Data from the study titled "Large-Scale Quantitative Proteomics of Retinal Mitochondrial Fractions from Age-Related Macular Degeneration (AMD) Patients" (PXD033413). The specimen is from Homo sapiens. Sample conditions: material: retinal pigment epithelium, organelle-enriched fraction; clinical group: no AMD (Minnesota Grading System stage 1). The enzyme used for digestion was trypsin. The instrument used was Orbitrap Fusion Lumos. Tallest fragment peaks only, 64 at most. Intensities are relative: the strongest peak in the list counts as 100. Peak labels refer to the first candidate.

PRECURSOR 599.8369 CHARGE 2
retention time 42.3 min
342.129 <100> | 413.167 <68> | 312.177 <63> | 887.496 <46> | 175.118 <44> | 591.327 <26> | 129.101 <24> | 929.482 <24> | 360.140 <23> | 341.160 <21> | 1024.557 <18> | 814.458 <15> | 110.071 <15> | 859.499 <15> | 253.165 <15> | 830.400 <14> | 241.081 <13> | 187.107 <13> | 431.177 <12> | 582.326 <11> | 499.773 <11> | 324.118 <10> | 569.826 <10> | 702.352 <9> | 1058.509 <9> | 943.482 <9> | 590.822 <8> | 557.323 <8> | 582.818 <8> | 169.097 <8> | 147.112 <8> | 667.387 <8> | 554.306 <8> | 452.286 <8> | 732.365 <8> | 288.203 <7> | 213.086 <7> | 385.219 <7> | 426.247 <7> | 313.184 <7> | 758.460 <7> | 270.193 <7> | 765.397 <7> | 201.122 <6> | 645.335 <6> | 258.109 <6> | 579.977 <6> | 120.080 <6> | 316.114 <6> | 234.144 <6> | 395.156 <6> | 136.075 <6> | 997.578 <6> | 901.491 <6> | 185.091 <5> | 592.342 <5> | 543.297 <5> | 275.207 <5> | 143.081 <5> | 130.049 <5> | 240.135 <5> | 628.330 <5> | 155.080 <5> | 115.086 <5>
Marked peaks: 175.12 is y1 | 312.18 is y2 | 554.31 is y4 | 667.39 is y5 | 814.46 is y6 | 929.48 is y7 | 543.30 is y8++ | 270.19 is b2 | 385.22 is b3 | 758.46 is b6 | 887.50 is b7 | 1024.56 is b8 | 253.17 is b2-NH3 | 859.50 is a7 | 591.33 is precursor-NH3++ | 110.07 is immonium H | 120.08 is immonium F
Leading candidate: LRDFLLEHR, 99%
Modifications: none | Molecular formula: C54H87N17O14 | Matched intensity: 37% | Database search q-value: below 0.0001 | Protein match: Syntaxin-18 (STX18, Q9P2W9) | Protein positions: 63-71